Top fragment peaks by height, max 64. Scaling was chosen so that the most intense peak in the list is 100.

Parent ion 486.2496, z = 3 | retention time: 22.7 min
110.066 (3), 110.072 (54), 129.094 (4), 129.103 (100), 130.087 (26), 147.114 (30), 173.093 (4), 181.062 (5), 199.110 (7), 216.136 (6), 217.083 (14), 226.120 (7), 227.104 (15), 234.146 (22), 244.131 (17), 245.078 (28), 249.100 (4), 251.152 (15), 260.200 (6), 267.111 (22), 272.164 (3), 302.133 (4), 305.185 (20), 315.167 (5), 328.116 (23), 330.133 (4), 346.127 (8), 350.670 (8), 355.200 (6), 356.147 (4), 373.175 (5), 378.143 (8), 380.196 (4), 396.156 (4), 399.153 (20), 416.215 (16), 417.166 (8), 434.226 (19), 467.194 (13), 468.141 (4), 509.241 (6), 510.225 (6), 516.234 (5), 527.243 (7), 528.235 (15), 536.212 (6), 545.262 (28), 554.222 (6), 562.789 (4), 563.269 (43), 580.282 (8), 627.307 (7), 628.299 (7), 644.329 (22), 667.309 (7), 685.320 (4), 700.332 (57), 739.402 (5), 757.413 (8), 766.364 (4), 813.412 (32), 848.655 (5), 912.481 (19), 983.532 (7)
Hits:
1. KDETAVLHEEASK - 99%
Elemental formula: C61H101N17O24; Bond coverage: 11 of 12; From protein: Coiled-coil domain-containing protein 107 (CCDC107, Q8WV48); Residues: 88-100; Protein's organism: Homo sapiens; Neutral mass: 1455.727 Da
Assigned peaks: 147.114 [y1 +K]; 234.146 [y2 +S]; 305.185 [y3 +A]; 434.226 [y4 +E]; 563.269 [y5 +E]; 700.332 [y6 +H]; 350.670 [y6²⁺]; 813.412 [y7 +L]; 912.481 [y8 +V]; 983.532 [y9 +A]; 244.131 [b2 +KD]; 373.175 [b3 +E]; 545.262 [b5 +TA]; 644.329 [b6 +V]; 757.413 [b7 +L]; 129.103 [y1-H2O]; 130.087 [y1-NH3]; 416.215 [y4-H2O]; 226.120 [b2-H2O]; 227.104 [b2-NH3]; 356.147 [b3-NH3]; 527.243 [b5-H2O]; 528.235 [b5-NH3]; 627.307 [b6-NH3]; 739.402 [b7-H2O]; 216.136 [a2]; 173.093 [internal TA]; 217.083 [internal DE-CO]; 245.078 [internal DE]; 249.100 [internal HE-H2O]; 251.152 [internal LH]; 267.111 [internal HE]; 272.164 [internal TAV]; 328.116 [internal DET-H2O]; 330.133 [internal EEA]; 346.127 [internal DET]; 378.143 [internal HEE-H2O]; 380.196 [internal LHE]; 396.156 [internal HEE]; 417.166 [internal DETA]; 467.194 [internal HEEA]; 509.241 [internal LHEE]; 110.072 [imm(H)]

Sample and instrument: The sample was taken from Homo sapiens. MS2 fragmentation method: HCD.